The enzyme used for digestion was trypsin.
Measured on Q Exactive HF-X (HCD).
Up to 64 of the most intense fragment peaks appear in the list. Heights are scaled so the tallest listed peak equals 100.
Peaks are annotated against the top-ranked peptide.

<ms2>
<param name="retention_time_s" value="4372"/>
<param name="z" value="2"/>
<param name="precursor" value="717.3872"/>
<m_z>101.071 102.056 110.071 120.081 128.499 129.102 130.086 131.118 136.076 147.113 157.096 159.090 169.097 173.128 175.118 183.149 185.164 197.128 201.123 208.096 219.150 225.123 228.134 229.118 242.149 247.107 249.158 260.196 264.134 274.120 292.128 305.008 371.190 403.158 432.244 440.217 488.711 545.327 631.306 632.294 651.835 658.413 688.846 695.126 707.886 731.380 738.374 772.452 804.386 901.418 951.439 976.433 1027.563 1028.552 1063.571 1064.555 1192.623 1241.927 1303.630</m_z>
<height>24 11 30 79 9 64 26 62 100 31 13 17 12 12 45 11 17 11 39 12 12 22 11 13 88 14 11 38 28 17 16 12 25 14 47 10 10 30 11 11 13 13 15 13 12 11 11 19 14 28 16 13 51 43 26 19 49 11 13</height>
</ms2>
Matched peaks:
  136.076 imm. Y
  242.149 b2
  129.102 y1-H2O
  1192.623 y10
  432.244 y4
  260.196 y2
  147.113 y1
  545.327 y5
  1063.571 y9
  130.086 y1-NH3
  371.190 b3
  101.071 imm. Q
  225.123 b2-NH3
  772.452 y7
  651.835 y11-H2O^2
  658.413 y6
  102.056 imm. E
Best hit: LQEYQNLLGDLK - very strong
Calculated monoisotopic mass: 1432.7562 Da
Matched intensity: 43%
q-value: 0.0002
Precursor neutral mass: 1432.760 Da
Stretches of unproven order: L1-Q2, Y4-Q5, G9-D10